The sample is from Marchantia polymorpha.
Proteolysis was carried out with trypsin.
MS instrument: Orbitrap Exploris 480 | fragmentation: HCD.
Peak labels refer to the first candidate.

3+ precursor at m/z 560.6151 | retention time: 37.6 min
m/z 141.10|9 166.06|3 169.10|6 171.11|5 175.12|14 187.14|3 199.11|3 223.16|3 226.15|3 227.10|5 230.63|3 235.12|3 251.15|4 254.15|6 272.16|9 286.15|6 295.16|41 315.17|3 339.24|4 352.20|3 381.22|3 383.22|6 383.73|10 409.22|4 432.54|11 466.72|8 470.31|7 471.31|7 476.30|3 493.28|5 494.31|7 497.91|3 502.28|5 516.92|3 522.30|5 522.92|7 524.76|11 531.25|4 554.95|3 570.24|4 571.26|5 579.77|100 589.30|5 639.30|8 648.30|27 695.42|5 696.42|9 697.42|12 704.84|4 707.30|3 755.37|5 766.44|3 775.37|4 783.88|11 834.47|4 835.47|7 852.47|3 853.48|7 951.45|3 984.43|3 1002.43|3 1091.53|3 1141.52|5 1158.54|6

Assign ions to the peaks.
171.11 is b2 | 175.12 is y1 | 199.11 is internal PE-CO | 223.16 is internal IH-CO | 227.10 is internal PE | 230.63 is y3++ | 235.12 is internal HP | 251.15 is internal IH | 254.15 is b3-H2O | 272.16 is b3 | 286.15 is y2-H2O | 295.16 is y4++ | 352.20 is internal TIH | 409.22 is internal GTIH | 466.72 is y7++ | 494.31 is a5 | 522.30 is b5 | 522.92 is y13+++ | 531.25 is y8++ | 554.95 is parent-NH3+++ | 570.24 is internal PEVED | 571.26 is y9-NH3++ | 579.77 is y9++ | 589.30 is y4 | 639.30 is y10-H2O++ | 648.30 is y10++ | 704.84 is y11++ | 755.37 is y12++ | 775.37 is y13-NH3++ | 783.88 is y13++ | 1091.53 is b10 | 1141.52 is y9-NH3 | 1158.54 is y9

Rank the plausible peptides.
  LGTIHPEVEDERER (0.99)